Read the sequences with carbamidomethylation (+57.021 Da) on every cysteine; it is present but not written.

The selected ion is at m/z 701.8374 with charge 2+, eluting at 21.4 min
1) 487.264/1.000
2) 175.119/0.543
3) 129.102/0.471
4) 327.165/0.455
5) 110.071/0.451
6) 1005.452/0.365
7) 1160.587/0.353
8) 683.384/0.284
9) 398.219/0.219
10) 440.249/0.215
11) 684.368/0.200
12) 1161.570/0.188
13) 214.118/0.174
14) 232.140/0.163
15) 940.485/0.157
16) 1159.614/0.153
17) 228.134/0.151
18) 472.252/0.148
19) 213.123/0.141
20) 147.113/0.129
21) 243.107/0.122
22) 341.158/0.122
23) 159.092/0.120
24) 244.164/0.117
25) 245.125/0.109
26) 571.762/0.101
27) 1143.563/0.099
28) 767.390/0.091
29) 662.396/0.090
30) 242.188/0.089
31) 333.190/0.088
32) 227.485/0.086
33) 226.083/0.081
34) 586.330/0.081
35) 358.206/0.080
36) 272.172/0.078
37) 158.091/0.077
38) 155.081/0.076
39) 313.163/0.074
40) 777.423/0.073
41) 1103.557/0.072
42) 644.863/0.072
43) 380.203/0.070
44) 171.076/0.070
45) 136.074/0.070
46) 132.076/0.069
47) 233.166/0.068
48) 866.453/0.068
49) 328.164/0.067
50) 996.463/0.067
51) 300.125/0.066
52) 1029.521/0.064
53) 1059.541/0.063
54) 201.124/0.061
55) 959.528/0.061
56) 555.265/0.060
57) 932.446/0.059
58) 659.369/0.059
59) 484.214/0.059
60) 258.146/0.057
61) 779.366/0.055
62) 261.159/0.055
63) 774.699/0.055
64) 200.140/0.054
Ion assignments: 147.113: y1 +K, 779.366: y7, 1005.452: y9 +PE, 571.762: y10^2+ +H, 261.159: b2 +FL, 398.219: b3 +H, 996.463: b9, 129.102: y1-H2O, 258.146: y2-H2O, 380.203: b3-H2O, 555.265: b10-H2O^2+, 233.166: a2, 110.071: immonium H
Match: FLHPEATEAMEK
Confidence: probable
Other possibilities: NQGYYDYVKPR [unlikely]
Another sequence also explains some of the peaks.
Chemical formula: C62H95N15O20S; Error: +0.3 ppm; Cleavages seen: 5 of 11; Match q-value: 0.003; Protein: Ubiquitin-like protein 4A (UBL4A, Q3SZ34); Protein's organism: Bos taurus

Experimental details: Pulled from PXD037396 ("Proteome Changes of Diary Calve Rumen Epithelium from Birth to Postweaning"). The sample comes from Bos taurus. Recorded for this sample: strain: Holstein; material: rumen epithelium. Protease for the digest: trypsin. Mass spectrometer Q Exactive HF, fragmentation HCD.